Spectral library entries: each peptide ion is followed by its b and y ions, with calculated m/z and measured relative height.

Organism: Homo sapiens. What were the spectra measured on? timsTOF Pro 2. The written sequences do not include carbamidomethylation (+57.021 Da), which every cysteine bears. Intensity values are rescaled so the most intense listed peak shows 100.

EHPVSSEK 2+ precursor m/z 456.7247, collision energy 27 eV
267.109 78 b2
363.187 48 y3
450.219 45 y4
549.288 43 y5
550.262 28 b5
646.341 100 y6
766.337 46 b7

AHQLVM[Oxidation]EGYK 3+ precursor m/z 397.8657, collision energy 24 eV
209.103 73 b2
337.162 68 b3
367.198 19 y3
450.246 100 b4
496.240 20 y4
549.314 49 b5
643.276 63 y5

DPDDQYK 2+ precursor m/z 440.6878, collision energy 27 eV
213.087 58 b2
310.176 29 y2
328.114 31 b3
438.235 48 y3
443.141 8 b4
553.262 37 y4
571.199 67 b5
668.289 100 y5
765.341 30 y6

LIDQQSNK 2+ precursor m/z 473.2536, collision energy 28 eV
342.202 49 b3
348.188 100 y3
476.246 79 y4
719.332 44 y6
832.416 26 y7

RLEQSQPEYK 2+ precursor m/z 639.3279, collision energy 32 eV
310.176 85 y2
399.235 32 b3
527.294 14 b4
536.271 39 y4
614.326 23 b5
664.330 58 y5
742.384 100 b6
968.480 30 b8
1131.543 24 b9

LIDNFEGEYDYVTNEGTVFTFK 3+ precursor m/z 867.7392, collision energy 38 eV
294.181 88 y2
395.229 61 y3
542.297 58 y4
572.288 43 y10 2+
603.314 74 b5
621.822 80 y11 2+
641.366 68 y5
732.356 100 b6
742.413 64 y6
789.378 35 b7
799.435 59 y7
842.399 96 y14 2+
918.420 67 b8
928.477 35 y8
1042.520 14 y9
1143.568 75 y10
1196.511 17 b10
1359.574 71 b11

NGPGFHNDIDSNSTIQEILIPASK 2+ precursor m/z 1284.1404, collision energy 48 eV
402.235 89 y4
515.319 100 y5
610.273 61 b6
628.403 68 y6
724.316 82 b7